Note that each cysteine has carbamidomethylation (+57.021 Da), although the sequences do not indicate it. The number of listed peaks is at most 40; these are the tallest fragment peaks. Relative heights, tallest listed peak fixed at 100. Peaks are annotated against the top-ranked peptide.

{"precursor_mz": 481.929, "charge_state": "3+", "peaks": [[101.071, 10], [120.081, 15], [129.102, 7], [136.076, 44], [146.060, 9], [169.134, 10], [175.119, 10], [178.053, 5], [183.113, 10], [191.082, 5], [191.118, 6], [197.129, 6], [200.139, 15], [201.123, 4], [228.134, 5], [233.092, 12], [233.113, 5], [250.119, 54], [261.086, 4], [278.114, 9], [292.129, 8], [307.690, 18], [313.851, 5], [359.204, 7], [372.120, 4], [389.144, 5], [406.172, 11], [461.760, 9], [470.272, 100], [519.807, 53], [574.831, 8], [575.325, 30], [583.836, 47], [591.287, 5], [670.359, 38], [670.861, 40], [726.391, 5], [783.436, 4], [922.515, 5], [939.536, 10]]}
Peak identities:
101.071	imm Q
136.076	imm Y
169.134	internal VP-CO
175.119	y1
197.129	internal VP
200.139	internal QV-CO
228.134	internal QV
250.119	a2
261.086	b2-NH3
278.114	b2
292.129	internal YQ
307.690	y5++
359.204	y3
389.144	b3-NH3
406.172	b3
461.760	y8-NH3++
470.272	y8++
519.807	y9++
574.831	y10-H2O++
575.325	y10-NH3++
583.836	y10++
726.391	y6-NH3
922.515	y8-NH3
939.536	y8
Best candidate: NYQVPVEVRPSR
Confidence: 99%
Modifications: none | Molecular formula: C63H102N20O19 | Explained intensity: 73% | Bonds covered: 6 of 11 | Protein: Small ribosomal subunit protein uS7 (rpsG, Q2SU23) | Location: 84-95 | Termini: one end was not made by the enzyme | Order not fixed by the main ion series: N1-Y2, P5-E7, V8-R9, P10-S11

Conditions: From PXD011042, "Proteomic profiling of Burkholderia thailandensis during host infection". The study covers Homo sapiens and Burkholderia thailandensis. The sample: extract: total lysate (input); fraction: gel band 10. Digestion enzyme: trypsin. Measurements were performed with Q Exactive as the instrument.